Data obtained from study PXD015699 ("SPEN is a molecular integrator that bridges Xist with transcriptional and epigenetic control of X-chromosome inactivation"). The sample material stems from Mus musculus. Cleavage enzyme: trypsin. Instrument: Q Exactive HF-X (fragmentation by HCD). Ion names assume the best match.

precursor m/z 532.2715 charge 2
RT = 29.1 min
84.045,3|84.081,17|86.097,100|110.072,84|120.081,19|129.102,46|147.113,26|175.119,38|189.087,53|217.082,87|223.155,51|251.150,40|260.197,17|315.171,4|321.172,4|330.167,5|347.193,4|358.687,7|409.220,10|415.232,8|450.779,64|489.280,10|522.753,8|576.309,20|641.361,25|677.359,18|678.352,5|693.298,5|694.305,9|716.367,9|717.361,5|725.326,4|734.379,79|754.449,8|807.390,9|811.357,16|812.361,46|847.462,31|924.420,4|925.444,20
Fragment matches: [(86.097, "immonium L/I"), (217.082, "b2"), (734.379, "y7"), (189.087, "a2"), (175.119, "y1"), (847.462, "y8"), (576.309, "y5"), (677.359, "y6"), (489.280, "y4"), (716.367, "y7-H2O"), (415.232, "y8-H2O^2+"), (358.687, "y7-H2O^2+"), (330.167, "b3"), (717.361, "y7-NH3"), (84.045, "immonium E-H2O")]
Hits:
- SEIGTSSLNR, almost certain
Chemical formula: C42H74N14O18; Monoisotopic mass: 1062.5306 Da; Precursor error: -2.0 ppm; Intensity explained: 47%; Cleavages seen: 6 of 9